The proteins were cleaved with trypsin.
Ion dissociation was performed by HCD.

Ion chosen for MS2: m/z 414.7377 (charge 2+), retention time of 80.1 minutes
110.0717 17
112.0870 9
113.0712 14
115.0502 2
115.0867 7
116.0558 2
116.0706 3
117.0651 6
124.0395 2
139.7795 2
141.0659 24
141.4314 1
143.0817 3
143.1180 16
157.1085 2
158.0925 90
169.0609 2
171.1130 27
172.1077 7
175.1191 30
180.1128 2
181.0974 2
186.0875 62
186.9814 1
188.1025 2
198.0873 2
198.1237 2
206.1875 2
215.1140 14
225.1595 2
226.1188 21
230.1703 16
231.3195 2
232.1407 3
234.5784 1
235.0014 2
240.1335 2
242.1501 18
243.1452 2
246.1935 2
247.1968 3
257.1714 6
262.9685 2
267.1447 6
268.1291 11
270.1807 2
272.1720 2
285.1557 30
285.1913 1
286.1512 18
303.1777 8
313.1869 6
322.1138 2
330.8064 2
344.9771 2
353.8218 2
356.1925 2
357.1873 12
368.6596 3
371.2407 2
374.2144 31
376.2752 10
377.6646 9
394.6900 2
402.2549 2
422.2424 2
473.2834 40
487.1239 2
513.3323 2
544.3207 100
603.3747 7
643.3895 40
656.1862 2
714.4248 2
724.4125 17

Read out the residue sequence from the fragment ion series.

Precursor m/z 414.7377 at 2+ works out to 827.461 Da neutral mass.

With water plus a proton (19.018) as the starting point, the y ladder from the C-terminus reads:
y1 175.1191: +156.1013 = R
y2 232.1407: +57.0216 = G
y3 303.1777: +71.0370 = A
y4 374.2144: +71.0367 = A
y5 473.2834: +99.0690 = V
y6 544.3207: +71.0373 = A
y7 643.3895: +99.0688 = V
y8 714.4248: +71.0353 = A
From: last y ion; to: whole peptide (MH+); difference: 114.04 = N

b series, N-terminal residue first, counted from a proton (1.007):
b2 186.0875: +185.0802 = possibly A + N, or G + Q
b3 285.1557: +99.0682 = V
b4 356.1925: +71.0368 = A

The match is the peptide NAVAVAAGR. Its calculated mass is 827.461 Da.

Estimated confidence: near certain, 99%
Matched peaks: 112.0870 = immonium R-NH3; 115.0867 = int(AA-CO); 143.0817 = int(AA); 143.1180 = int(AV-CO); 157.1085 = y1-H2O; 158.0925 = a2; 169.0609 = b2-NH3; 171.1130 = int(AV); 175.1191 = y1; 186.0875 = b2; 215.1140 = y2-NH3; 232.1407 = y2; 242.1501 = int(AVA); 267.1447 = b3-H2O; 268.1291 = b3-NH3; 270.1807 = int(VAV); 285.1557 = b3; 286.1512 = y3-NH3; 303.1777 = y3; 313.1869 = int(AVAA); 356.1925 = b4; 357.1873 = y4-NH3; 374.2144 = y4; 473.2834 = y5; 544.3207 = y6; 643.3895 = y7; 714.4248 = y8